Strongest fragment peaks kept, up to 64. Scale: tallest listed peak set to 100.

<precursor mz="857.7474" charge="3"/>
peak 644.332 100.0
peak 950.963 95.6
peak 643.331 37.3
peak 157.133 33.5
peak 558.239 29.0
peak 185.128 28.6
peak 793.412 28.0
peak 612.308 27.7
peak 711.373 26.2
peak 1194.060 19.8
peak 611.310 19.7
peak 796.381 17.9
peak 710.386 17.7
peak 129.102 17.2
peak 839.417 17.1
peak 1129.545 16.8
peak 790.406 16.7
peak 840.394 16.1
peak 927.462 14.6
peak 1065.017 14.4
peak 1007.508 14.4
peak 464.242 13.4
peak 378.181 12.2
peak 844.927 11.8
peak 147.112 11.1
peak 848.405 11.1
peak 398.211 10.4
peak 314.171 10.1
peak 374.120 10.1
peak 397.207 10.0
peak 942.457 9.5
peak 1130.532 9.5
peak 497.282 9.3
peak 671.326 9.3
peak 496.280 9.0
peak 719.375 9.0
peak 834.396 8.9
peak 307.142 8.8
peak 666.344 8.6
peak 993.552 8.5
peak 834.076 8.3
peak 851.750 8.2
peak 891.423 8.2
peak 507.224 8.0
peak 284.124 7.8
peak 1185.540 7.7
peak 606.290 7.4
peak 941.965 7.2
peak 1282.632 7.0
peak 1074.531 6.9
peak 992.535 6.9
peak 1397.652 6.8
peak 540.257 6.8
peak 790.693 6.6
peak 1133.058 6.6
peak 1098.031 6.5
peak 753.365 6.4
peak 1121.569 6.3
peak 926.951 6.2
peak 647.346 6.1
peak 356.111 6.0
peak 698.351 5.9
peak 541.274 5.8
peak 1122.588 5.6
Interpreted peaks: 147.112 y1, 307.142 y2, 378.181 y3, 507.224 y4, 606.290 y5, 719.375 y6, 790.406 y7, 927.462 y8, 464.242 y8(2+), 1074.531 y9, 666.344 y11(2+), 844.927 y14(2+), 950.963 y16(2+), 1007.508 y17(2+), 1065.017 y18(2+), 1129.545 y19(2+), 753.365 y19(3+), 1194.060 y20(2+), 796.381 y20(3+), 834.076 y21(3+), 185.128 b2, 314.171 b3, 558.239 b5, 671.326 b6, 891.423 b15(2+), 926.951 b16(2+), 1133.058 b20(2+), 129.102 y1-H2O, 941.965 y16-H2O(2+), 942.457 y16-NH3(2+), 1185.540 y20-NH3(2+), 157.133 a2, 643.331 a6, 851.750 precursor-H2O(3+), 356.111 internal EED-H2O, 374.120 internal EED, 698.351 internal PDKNDK
Possible sequences:
1) ALEEDIPDKNDKEFHALVEAC[+57.0215]K (99%)
Formula: C111H175N29O39S
Precursor error: -4.6 ppm
Share of listed intensity explained: 58%
Cleavages seen: 17 of 21
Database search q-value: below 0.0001
Order taken from the database: P7-D8, K9-D11, K12-E13

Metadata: Cleaved with trypsin. The spectra come from Orbitrap Exploris 480, and fragmentation was by HCD.